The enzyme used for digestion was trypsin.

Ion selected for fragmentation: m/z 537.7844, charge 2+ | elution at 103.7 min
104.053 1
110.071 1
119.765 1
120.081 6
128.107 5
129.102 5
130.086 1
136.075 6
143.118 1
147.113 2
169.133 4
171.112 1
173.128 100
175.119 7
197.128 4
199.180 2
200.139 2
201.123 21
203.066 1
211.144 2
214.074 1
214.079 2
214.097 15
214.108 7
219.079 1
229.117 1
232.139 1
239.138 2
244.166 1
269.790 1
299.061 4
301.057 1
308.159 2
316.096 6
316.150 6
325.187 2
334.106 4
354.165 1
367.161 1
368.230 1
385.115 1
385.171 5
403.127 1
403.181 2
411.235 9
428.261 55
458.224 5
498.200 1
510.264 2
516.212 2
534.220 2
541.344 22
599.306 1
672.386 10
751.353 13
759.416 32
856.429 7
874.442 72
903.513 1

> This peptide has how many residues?
Residue count: 10.

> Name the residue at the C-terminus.
R, arginine.

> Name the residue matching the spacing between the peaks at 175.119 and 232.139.
The gap amounts to 57.020; the matching residue is glycine (G) at residue mass 57.021.

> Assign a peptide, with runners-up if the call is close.
SIDSMIPVGR, probability 99%

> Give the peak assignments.
175.119 = y1; 232.139 = y2; 428.261 = y4; 541.344 = y5; 672.386 = y6; 759.416 = y7; 874.442 = y8; 201.123 = b2; 316.150 = b3; 403.181 = b4; 534.220 = b5; 411.235 = y4-17; 856.429 = y8-18; 385.171 = b4-18; 516.212 = b5-18; 173.128 = a2; 169.133 = PV-28 internal; 197.128 = PV internal; 203.066 = DS internal; 211.144 = IP internal; 219.079 = SM internal; 229.117 = ID internal; 316.096 = DSM-18 internal; 334.106 = DSM internal; 104.053 = Imm-M

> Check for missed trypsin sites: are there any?
None.

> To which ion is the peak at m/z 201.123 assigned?
The m/z 201.123 peak is b2, meaning the first 2 residues (SI), charge 1+.

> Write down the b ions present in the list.
b2, b3, b4 and b5.